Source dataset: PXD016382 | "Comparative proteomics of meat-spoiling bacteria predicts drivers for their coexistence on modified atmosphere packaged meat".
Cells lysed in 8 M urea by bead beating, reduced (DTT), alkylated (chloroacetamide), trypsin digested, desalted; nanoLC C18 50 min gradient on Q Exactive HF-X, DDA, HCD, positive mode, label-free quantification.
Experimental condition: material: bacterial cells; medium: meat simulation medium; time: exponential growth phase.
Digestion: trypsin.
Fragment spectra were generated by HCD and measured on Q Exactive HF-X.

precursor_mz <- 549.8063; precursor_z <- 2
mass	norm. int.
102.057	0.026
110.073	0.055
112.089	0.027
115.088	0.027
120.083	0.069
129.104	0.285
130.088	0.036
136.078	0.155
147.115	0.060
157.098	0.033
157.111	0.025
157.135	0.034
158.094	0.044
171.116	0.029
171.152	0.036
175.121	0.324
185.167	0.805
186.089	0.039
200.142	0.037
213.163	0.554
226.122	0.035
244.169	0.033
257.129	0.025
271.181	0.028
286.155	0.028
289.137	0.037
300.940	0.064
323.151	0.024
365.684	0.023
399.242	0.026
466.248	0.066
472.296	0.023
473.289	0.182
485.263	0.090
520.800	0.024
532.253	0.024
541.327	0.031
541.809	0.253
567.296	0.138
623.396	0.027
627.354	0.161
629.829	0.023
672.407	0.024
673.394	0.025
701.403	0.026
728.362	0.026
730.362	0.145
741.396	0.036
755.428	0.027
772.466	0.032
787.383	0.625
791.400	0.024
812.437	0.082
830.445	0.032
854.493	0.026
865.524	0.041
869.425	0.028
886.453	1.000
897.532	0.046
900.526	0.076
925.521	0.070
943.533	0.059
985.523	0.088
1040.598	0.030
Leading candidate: IVVGYTYQR, firm
Formula: C51H79N13O14 | Backbone bonds with an ion: 7 of 8 | From protein: Formate--tetrahydrofolate ligase (fhs, A0AAW9K735) | Residues: 223-231 | Organism: Carnobacterium maltaromaticum | Order taken from the database: Y7-Q8
Ions assigned:
- y7, 886.453
- a2, 185.167
- y6, 787.383
- b2, 213.163
- y1, 175.121
- int. VG-CO, 129.104
- Y immonium, 136.078
- y5, 730.362
- y4, 567.296
- y8, 985.523
- y3, 466.248
- y1-NH3, 158.094
- int. VG, 157.098
- y7-NH3, 869.425
- y2-NH3, 286.155
- R-NH3 immonium, 112.089
- y1-H2O, 157.111
- y5 2+, 365.684
Looks chimeric with: RLELDNAIR (2+), giving b3 399.242, y4 473.289, b5 627.354, y6 701.403, b6 741.396, b7 812.437, y7 830.445, b8 925.521, y8 943.533